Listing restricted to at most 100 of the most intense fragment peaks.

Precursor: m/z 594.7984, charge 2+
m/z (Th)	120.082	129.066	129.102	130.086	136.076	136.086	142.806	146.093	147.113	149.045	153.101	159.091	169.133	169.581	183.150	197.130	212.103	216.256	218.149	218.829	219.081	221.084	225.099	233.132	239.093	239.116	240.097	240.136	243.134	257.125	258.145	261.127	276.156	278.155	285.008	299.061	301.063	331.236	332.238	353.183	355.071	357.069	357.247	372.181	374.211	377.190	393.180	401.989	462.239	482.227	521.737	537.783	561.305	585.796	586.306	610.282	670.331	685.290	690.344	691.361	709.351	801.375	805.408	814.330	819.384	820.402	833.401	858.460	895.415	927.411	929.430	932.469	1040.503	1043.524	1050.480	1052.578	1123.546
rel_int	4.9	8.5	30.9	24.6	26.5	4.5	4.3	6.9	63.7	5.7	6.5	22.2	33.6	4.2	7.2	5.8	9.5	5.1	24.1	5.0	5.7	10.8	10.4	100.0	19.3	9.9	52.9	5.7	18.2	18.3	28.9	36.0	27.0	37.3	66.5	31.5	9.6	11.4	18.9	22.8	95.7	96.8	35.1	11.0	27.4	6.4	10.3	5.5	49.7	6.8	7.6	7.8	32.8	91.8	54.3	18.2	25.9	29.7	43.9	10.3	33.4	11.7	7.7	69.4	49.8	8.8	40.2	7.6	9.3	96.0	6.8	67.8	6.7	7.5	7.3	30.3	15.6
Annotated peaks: parent-H2O++ = 585.796; y7 = 932.469; y1 = 147.113; b2-NH3 = 240.097; y6 = 819.384; y3 = 462.239; y5 = 690.344; b6-H2O = 709.351; y4 = 561.305; y1-H2O = 129.102; y2-H2O = 258.145; y2 = 276.156; y1-NH3 = 130.086; b3-NH3 = 353.183; W immonium = 159.091; b2 = 257.125; b5-H2O = 610.282; y6-H2O = 801.375; b2-H2O = 239.116; b7-H2O = 895.415; y8-NH3 = 1043.524; b4-NH3 = 482.227
Suggested sequence: QQLEEVWEK
ID confidence: high
PTMs: none
Molecular formula: C53H81N13O18
Calculated mass: 1187.5823 Da
Precursor error: -0.0 ppm

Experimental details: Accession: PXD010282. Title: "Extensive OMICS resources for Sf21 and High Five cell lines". Species listed for the study: Spodoptera frugiperda and Trichoplusia ni. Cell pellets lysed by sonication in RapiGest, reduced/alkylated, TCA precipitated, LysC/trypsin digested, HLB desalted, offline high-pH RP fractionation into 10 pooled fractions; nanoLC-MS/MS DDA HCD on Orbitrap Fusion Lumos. The sample: strain: High Five; material: cells; extract: tryptic peptides, high pH reversed-phase prefractionated; method: MaxQuant Andromeda peak list, HCD FTMS. enzyme=trypsin. The software merged each recognised isotope cluster into one peak at charge 1.